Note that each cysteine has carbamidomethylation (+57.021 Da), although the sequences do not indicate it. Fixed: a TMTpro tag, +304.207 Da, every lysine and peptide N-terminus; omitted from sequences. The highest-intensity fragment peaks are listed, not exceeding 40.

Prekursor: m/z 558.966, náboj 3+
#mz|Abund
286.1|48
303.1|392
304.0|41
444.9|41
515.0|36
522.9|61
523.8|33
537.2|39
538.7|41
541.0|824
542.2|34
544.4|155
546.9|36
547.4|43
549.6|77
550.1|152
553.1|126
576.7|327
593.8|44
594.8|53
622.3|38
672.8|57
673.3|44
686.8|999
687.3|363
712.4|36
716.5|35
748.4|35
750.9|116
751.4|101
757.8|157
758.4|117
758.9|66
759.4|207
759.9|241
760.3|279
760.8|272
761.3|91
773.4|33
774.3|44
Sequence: NRPGPTGTTGEQR
ID confidence: confident, 98%
PTMs: only the fixed ones
Monoisotopic mass: 1673.8770 Da
Matched intensity: 31%
Neutral mass: 1673.876 Da
Order not shown by the fragments: N1-T6, G7-G10
Fragment annotation: 286.1 y2-NH3, 303.1 y2, 547.4 a2, 553.1 prec-H2O+++, 622.3 b10++, 686.8 b11++, 712.4 b4-NH3, 748.4 y7, 750.9 b12++

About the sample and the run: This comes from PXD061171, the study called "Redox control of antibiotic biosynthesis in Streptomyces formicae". The material is from Streptomyces formicae. Recorded for this sample: material: whole-cell biomass; medium: SFM agar; time: 5 days growth. The digesting enzyme was trypsin. Fragmentation was carried out by CID, with Orbitrap Eclipse as the instrument. Fragments were measured at unit resolution, so match them within 0.5 m/z.